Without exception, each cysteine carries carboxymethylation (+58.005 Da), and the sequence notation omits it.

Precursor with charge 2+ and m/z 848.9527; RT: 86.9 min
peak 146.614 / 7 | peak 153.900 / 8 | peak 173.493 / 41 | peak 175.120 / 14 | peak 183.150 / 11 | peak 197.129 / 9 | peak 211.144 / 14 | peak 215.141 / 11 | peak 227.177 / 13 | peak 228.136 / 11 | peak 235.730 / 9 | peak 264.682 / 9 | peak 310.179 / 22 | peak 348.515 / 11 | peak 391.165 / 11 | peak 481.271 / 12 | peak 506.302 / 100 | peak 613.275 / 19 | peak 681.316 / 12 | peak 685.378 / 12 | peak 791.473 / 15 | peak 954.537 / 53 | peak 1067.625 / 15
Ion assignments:
310.179,y2
506.302,y4
791.473,y7
954.537,y8
1067.625,y9
613.275,b6-NH3
183.150,int IP-CO
197.129,int PV
211.144,int IP
215.141,int TI
228.136,int LN
Putative IDs: {"LGLNCAIYATIPVYK": "very likely"}
Formula: C79H125N17O22S | Monoisotopic mass: 1695.8906 Da | Mass error: +0.2 ppm | Explained intensity: 64% | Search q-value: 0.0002 | Protein: Cleavage and polyadenylation specificity factor subunit 2 (Cpsf2, O35218) | Precursor neutral mass: 1695.891 Da | Stretches of unproven order: L1-A6, A9-I11, P12-V13, Y14-K15

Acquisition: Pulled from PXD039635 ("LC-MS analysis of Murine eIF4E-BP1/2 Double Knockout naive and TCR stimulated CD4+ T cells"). The specimen is from Mus musculus. The sample: material: CD4+ T cells. Digest: trypsin. The experiment used Orbitrap Fusion as its mass spectrometer.